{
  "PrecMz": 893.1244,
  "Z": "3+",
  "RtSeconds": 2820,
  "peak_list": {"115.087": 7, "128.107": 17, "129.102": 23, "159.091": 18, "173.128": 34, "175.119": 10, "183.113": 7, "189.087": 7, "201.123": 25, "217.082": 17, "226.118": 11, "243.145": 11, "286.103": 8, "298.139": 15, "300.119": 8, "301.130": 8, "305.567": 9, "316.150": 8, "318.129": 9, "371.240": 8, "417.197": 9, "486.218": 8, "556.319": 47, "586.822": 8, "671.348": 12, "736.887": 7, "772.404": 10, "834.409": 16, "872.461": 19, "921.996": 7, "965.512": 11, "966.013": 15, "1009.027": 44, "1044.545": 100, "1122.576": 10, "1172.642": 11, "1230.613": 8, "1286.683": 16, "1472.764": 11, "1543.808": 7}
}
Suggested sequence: VTDTSR[+0.9840]SSVSLAWNKPIYDGGAPVR (confidence 0.90)
Modifications: citrullination on R6
Chemical formula: C117H185N33O39
Theoretical neutral mass: 2676.3507 Da
Explained intensity: 90%
Cleavages seen: 17 of 24
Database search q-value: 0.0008
Protein: Titin (Ttn, A2ASS6)
Taxon: Mus musculus
Residues the ladder does not order: V1-T2, S5-R6, S10-L11, P16-I17, G20-A22, P23-V24
Ions assigned: 159.091 imm(W), 173.128 a2, 175.119 y1, 183.113 b2-H2O, 189.087 internal TS, 201.123 b2, 217.082 internal TD, 226.118 internal GAP, 243.145 internal NK, 298.139 b3-H2O, 300.119 internal TDT-H2O, 301.130 internal WN, 316.150 b3, 318.129 internal TDT, 371.240 y3, 417.197 b4, 486.218 b5-H2O, 556.319 y6, 586.822 y11 2+, 671.348 y7, 736.887 y13 2+, 772.404 y14 2+, 834.409 y8, 872.461 y16 2+, 921.996 y17 2+, 965.512 y18 2+, 966.013 y18 2+ iso1, 1009.027 y19 2+, 1044.545 y10, 1122.576 y21-NH3 2+, 1172.642 y11, 1230.613 y23-NH3 2+, 1286.683 y12, 1472.764 y13, 1543.808 y14

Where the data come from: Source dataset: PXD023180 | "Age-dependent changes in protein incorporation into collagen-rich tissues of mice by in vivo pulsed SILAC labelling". Sample source (organism): Mus musculus. Sample details: treatment: pulsed SILAC heavy lysine diet. Proteolysis was carried out with trypsin. The spectra were recorded with HCD fragmentation.